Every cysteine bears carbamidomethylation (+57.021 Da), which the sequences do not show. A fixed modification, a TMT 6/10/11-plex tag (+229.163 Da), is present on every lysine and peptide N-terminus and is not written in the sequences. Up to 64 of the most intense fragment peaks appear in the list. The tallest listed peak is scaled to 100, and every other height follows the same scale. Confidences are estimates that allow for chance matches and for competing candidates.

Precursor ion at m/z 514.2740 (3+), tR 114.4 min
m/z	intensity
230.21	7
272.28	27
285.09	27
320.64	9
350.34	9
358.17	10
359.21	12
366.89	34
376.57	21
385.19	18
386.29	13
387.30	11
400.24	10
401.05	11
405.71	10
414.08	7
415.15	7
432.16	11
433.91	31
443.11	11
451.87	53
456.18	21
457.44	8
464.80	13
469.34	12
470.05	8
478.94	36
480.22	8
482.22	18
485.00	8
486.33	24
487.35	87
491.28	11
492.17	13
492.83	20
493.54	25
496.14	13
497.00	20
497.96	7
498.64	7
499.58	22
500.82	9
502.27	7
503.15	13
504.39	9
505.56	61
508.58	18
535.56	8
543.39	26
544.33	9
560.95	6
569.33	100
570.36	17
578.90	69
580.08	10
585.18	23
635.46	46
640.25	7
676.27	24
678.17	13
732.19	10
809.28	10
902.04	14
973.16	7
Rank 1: ALTYMM[Oxidation]EALPR
Certainty: 98%
Other possibilities: none
Monoisotopic mass: 1539.7992 Da | Error: +0.6 ppm | Matched intensity: 35% | Backbone bonds with an ion: 7 of 10 | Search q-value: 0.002 | Protein's organism: Homo sapiens
Assigned peaks: 272.28 (y2) | 366.89 (y6++) | 385.19 (y3) | 414.08 (b2) | 432.16 (y7++) | 456.18 (y4) | 478.94 (b6++) | 487.35 (a3) | 543.39 (b7++) | 578.90 (b8++) | 585.18 (y5) | 635.46 (b9++) | 678.17 (b4) | 732.19 (y6) | 809.28 (b5)

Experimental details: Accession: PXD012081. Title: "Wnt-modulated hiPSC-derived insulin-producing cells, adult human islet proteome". Sample from Homo sapiens. Protease used: trypsin. Mass spectrometer Orbitrap Fusion, fragmentation CID. Low-resolution MS/MS; allow 0.5 m/z on fragment masses.